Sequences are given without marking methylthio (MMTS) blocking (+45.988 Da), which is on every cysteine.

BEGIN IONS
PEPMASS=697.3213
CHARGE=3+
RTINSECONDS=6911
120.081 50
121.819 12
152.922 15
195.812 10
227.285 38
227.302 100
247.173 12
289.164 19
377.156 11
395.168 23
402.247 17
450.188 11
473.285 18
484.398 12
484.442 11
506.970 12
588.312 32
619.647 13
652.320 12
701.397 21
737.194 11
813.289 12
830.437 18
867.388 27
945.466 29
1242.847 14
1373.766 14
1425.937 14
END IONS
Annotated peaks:
y3	289.16
y4	402.25
y5	473.29
y6	588.31
y7	701.40
y8	830.44
y9	945.47
b3	395.17
b7	867.39
b3-H2O	377.16
Imm-F	120.08
Shortlist:
1. EHQPCIIFMDEIDAIGGR [secure, 99%]
PTMs: only the fixed ones
Chemical formula: C89H140N24O28S3
Calculated monoisotopic mass: 2088.9431 Da
Precursor mass error: -0.5 ppm
Share of listed intensity explained: 45%
Backbone bonds with an ion: 9 of 17
Stretches of unproven order: E1-Q3, P4-I7, F8-M9, G16-R18

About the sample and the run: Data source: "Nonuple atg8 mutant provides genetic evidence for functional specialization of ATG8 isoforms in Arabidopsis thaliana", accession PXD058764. The origin of the sample is Arabidopsis thaliana. Proteins were digested with trypsin. For these measurements the instrument was Orbitrap Exploris 480 and fragmentation was done by HCD.